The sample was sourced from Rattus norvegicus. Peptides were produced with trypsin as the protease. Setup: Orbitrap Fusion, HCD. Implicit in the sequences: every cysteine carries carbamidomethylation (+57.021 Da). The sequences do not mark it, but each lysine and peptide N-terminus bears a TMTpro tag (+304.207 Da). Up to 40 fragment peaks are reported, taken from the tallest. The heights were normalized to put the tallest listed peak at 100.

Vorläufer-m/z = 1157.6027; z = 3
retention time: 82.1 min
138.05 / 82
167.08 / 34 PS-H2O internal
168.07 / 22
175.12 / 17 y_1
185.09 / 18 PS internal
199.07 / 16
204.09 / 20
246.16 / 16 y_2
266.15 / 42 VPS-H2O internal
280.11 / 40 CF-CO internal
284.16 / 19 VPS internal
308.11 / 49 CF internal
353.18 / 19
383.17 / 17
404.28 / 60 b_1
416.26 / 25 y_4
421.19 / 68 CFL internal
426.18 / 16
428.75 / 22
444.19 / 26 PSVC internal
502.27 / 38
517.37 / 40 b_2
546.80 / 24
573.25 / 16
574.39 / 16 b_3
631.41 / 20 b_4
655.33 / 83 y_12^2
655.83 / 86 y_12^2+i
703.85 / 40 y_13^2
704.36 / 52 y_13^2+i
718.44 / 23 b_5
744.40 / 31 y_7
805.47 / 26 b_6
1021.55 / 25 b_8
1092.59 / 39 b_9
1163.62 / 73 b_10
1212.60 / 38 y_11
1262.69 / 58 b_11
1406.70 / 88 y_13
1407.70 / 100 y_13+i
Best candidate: VLGGSSSEAAVPSVCFLVPPPNQEAQEAVAR [very strong]
Modified residues: only the fixed ones; Molecular formula: C145[13C]7H245N39[15N]2O49S; Precursor error: +0.8 ppm; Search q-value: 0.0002; Neutral mass: 3469.786 Da; Residues the ladder does not order: S7-E8, P12-V18, P21-E24, A25-E27, A28-V29